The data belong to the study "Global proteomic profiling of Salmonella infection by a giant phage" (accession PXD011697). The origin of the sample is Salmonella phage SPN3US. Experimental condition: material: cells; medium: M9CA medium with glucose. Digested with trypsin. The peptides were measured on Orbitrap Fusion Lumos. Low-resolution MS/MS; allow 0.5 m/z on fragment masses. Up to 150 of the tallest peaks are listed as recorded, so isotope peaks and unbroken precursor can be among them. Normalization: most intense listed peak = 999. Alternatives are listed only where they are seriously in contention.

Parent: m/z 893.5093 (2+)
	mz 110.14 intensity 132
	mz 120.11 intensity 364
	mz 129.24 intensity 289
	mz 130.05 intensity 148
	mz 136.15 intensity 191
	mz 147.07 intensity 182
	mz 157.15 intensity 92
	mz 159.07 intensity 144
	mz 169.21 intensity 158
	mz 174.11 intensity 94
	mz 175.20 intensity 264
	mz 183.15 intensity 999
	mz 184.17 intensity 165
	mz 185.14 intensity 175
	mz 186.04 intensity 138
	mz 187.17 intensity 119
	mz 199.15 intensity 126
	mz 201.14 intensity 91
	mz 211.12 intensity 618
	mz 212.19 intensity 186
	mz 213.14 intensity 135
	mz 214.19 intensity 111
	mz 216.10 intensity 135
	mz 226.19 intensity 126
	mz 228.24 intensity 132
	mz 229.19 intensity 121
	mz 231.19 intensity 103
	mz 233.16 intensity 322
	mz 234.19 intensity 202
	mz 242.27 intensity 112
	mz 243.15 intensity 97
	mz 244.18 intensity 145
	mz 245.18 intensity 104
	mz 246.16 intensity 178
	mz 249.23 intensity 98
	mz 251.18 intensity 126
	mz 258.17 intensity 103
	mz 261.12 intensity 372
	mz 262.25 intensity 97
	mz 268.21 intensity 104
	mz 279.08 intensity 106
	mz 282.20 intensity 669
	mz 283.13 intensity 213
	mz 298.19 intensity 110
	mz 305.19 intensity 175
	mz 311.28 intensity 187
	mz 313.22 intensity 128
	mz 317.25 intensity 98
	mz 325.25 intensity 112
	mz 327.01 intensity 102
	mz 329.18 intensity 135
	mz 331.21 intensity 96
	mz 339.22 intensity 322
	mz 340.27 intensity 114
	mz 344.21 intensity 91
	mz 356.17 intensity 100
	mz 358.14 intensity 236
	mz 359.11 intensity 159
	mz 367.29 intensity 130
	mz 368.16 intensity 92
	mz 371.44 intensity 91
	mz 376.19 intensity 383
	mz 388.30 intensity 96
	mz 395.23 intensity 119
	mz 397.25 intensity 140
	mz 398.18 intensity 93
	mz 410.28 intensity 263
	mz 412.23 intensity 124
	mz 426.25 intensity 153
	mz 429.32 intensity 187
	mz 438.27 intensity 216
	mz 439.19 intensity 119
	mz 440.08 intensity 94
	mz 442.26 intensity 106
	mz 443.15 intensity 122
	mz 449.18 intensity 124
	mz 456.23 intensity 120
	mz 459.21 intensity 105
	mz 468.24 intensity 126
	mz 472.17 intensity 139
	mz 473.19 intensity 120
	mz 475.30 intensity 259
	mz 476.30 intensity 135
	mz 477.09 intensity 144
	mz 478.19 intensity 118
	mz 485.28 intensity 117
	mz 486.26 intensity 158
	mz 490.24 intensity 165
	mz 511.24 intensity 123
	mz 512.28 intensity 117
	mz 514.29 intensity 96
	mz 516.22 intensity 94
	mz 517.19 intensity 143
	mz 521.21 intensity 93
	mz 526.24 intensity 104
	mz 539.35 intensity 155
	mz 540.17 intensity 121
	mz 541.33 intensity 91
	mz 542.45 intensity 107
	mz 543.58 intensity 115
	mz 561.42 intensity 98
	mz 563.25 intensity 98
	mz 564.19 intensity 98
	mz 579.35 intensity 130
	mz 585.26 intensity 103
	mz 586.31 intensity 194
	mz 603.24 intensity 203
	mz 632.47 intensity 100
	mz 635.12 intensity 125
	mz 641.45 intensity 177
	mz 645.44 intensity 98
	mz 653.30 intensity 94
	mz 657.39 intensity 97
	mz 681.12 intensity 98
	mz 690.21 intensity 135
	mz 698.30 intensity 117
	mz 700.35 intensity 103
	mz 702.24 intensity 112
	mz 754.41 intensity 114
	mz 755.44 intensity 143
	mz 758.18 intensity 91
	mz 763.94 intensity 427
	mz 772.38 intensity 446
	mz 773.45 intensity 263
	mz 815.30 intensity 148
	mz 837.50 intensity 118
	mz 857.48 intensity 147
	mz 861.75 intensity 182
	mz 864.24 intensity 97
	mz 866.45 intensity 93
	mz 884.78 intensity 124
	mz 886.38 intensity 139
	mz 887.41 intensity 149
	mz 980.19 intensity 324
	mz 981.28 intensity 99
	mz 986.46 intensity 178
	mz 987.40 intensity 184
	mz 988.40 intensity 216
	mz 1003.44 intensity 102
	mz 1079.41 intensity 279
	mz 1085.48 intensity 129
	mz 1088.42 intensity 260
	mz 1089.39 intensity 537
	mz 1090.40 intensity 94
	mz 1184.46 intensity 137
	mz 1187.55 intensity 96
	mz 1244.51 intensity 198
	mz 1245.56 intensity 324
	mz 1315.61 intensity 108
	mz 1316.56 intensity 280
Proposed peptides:
1) IFPIAGVTTNPSIVAASK | 0.99
Modified residues: none
Formula: C82H136N20O24
Calculated monoisotopic mass: 1785.0036 Da
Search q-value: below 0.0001
Neutral mass: 1785.004 Da
Order not shown by the fragments: I1-F2, A5-G6, P11-I13, A16-S17
Fragment matches: 147.07: y1+, 305.19: y3+, 376.19: y4+, 475.30: y5+, 772.38: y8+, 886.38: y9+, 1187.55: y12+, 1315.61: y14+, 261.12: b2+, 358.14: b3+, 698.30: b7+, 216.10: y2-H2O+, 657.39: y7-H2O+, 233.16: a2+, 514.29: a5+, 754.41: y8-H2O+ or y16-H2O++, 120.11: imm(F), 773.45: y8+ isotope